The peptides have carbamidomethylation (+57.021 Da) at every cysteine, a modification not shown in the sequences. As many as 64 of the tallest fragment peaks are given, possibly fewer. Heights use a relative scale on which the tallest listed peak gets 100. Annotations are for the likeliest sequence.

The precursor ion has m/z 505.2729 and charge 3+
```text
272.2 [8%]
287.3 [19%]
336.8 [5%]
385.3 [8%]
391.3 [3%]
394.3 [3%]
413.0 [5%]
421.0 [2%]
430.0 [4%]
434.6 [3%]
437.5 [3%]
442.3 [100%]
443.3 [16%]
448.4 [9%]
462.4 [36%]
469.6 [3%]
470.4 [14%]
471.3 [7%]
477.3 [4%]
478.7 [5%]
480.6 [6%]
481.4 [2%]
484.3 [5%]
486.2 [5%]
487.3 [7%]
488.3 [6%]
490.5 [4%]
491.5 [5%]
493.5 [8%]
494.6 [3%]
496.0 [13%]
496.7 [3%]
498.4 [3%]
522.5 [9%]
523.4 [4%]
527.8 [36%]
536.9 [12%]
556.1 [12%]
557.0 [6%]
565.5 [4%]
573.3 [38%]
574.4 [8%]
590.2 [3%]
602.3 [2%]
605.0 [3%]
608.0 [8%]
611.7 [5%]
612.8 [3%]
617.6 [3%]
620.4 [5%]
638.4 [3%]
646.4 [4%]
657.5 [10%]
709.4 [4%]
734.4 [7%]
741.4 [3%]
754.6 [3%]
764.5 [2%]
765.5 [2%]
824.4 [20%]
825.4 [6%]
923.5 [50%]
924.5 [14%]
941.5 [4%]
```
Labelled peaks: 385.3 [y3 +LPR] | 442.3 [y4 +G] | 573.3 [y5 +M] | 287.3 [y5++] | 394.3 [y7++ +DV] | 608.0 [y11++] | 657.5 [y12++ +V] | 941.5 [b9] | 536.9 [b10++ +M] | 824.4 [b8-H2O] | 923.5 [b9-H2O] | 527.8 [b10-H2O++] | 462.4 [y13+++ or b9-H2O++] | 443.3 [y4 isotope] | 574.4 [y5 isotope] | 825.4 [b8-H2O isotope] | 924.5 [b9-H2O isotope]
Leading candidate: EAVDKIADVMGLPR
Estimated probability: 0.99
Modified residues: none; Calculated mass: 1512.7970 Da; Precursor mass error: -0.1 ppm; Matched intensity: 63%; Bonds covered: 6 of 13; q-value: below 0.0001; Neutral mass: 1512.797 Da; Residues whose order the peaks leave open: E1-A2, D4-A7, D8-V9, L12-R14

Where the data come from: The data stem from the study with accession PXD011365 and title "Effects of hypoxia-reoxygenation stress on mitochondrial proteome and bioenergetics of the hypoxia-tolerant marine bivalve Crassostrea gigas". The sample was obtained from Magallana gigas. The sample was digested using trypsin. Fragment tolerance: 0.5 m/z.